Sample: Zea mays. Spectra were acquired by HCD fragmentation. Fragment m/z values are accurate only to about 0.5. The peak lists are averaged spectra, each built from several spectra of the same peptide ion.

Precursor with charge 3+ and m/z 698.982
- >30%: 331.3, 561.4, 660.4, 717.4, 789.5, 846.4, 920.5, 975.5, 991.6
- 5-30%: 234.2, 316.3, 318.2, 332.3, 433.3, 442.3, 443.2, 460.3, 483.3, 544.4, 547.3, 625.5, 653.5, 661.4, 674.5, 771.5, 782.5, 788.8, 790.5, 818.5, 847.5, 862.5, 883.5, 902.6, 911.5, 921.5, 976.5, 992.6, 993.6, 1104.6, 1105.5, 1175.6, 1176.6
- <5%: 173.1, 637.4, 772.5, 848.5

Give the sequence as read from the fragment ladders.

The neutral mass is 2093.924 Da for the 3+ precursor at m/z 698.982.

y ladder (C-terminus first), start = water + proton (19.018):
y2 234.2: +215.2 = possibly K/Q + S, or N + T (order not shown)
y3 331.3: +97.1 = P
y4 460.3: +129.0 = E
y5 561.4: +101.1 = T
y6 674.5: +113.1 = L/I
y7 789.5: +115.0 = D
y8 920.5: +131.0 = M
y9 991.6: +71.1 = A
Between the last y ion and the whole peptide (MH+): 1103.3 = residues left unassigned

Start at 1.007 (a proton) and follow the b series from the N-terminus:
b? 433.3: +432.3 = residues left unassigned
b? 547.3: +114.0 = N
b? 660.4: +113.1 = L/I
b? 717.4: +57.0 = G
b? 846.4: +129.0 = E
b? 975.5: +129.1 = E
b? 1104.6: +129.1 = E
b? 1175.6: +71.0 = A

So far the sequence reads {432.3}NLGEEEAMDLTEP{215.2}, with masses in place of the unread parts. L is written for L/I.

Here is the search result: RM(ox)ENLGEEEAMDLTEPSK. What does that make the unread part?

432.3 = RM(ox)E (calculated 432.179)
215.2 = SK (calculated 215.127)
The whole peptide comes to 2093.925 Da, against 2093.924 measured.

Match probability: 99%
Matched peaks:
y2 234.2
y3 331.3
b3 433.3
y4-H2O 442.3
y4 460.3
b4 547.3
y5 561.4
y11++ 625.5
b5 660.4
b5 13C 661.4
y6 674.5
b6 717.4
y7-H2O 771.5
y7 789.5
y7 13C 790.5
b7 846.4
b7 13C 847.5
y8-H2O 902.6
y8 920.5
y8 13C 921.5
b8 975.5
b8 13C 976.5
y9 991.6
y9 13C 992.6
b9 1104.6
b9 13C 1105.5
b10 1175.6
b10 13C 1176.6